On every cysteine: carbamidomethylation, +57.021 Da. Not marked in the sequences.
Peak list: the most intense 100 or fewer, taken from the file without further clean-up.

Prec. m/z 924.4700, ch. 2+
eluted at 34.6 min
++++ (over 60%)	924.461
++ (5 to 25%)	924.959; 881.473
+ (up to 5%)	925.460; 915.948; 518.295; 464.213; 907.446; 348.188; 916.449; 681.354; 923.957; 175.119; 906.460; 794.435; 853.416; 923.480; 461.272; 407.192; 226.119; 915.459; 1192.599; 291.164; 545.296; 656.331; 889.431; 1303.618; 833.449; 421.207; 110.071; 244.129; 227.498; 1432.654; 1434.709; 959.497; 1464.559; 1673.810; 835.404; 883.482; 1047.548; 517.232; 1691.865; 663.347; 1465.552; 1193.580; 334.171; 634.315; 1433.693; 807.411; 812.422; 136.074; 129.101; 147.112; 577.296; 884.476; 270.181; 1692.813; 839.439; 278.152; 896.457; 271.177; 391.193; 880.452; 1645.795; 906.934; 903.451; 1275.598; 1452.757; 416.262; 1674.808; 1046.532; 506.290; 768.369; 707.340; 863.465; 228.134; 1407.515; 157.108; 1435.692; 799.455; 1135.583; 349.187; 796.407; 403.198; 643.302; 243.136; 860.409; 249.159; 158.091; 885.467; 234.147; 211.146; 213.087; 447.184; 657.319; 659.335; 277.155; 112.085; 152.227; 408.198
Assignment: RQELEGVFSQEEQLR
P(correct): 0.99
Lower-ranked matches: none found
Modified residues: none | Formula: C78H126N24O28 | Bond coverage: 9 of 14 | Protein's organism: Bos taurus | Precursor neutral mass: 1846.925 Da
Fragment assignments: precursor^2 (924.461) | precursor^2 iso1 (924.959) | precursor^2 iso2 (925.460) | precursor-NH3^2 (915.948) | precursor-NH3^2 iso1 (916.449) | y1 (175.119) | precursor-H2O^2 (915.459) | y10 (1192.599) | y4 (545.296) | b5 (656.331) | y7 (889.431) | b11 (1303.618) | b12 (1432.654) | y12 (1434.709) | b8 (959.497) | b14 (1673.810) | b7 (812.422) | y2-NH3 (271.177) | int. GVFS (391.193) | y3 (416.262) | b14 iso1 (1674.808) | b9 (1046.532) | y1-H2O (157.108) | y9 (1135.583) | b11-H2O^2 (643.302) | y1-NH3 (158.091) | y5-NH3 (657.319) | Imm-R-NH3 (112.085)

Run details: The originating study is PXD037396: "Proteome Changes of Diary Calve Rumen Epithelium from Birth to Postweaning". Sample organism: Bos taurus. The sample: strain: Holstein; material: rumen epithelium. The enzyme used for digestion was trypsin. Fragment spectra were generated by HCD and measured on Q Exactive HF.